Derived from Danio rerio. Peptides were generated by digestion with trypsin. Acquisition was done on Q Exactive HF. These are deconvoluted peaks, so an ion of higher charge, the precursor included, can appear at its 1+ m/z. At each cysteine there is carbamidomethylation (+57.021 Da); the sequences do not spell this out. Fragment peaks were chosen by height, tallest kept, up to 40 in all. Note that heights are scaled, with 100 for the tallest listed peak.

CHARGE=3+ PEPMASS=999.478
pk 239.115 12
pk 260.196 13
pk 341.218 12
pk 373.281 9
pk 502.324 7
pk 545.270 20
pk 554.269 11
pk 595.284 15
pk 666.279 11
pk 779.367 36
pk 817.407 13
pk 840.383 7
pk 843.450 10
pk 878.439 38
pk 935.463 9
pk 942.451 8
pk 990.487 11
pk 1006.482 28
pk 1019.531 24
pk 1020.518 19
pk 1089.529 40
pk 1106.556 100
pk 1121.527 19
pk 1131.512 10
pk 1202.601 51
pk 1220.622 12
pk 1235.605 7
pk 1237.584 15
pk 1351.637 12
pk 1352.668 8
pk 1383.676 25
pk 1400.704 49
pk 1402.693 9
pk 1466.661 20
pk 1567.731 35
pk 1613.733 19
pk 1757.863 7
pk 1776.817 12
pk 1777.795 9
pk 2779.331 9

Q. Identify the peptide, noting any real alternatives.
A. VHEGDQIVGATIYFDNMSSEETAELLK
Estimated confidence: 0.99
Other possibilities: none

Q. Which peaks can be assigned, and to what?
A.
260.196	y2
341.218	internal QIV
373.281	y3
502.324	y4
545.270	b11-H2O²⁺
554.269	b11²⁺
666.279	b6
779.367	b7
878.439	b8
935.463	b9
1006.482	b10
1019.531	y9
1089.529	b11-H2O
1106.556	y10
1202.601	b12-H2O
1220.622	b12
1237.584	y11
1351.637	y12
1383.676	b13
1466.661	y13
1613.733	y14
1776.817	y15

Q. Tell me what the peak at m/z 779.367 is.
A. The peak at m/z 779.367 is the ion b7, which here means the first 7 residues (VHEGDQI), charge 1+.

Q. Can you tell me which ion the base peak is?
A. For m/z 1106.556, the assignment is y10: the last 10 residues (SSEETAELLK), charge 1+.

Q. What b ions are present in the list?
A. b6, b7, b8, b9, b10, b11, b12 and b13.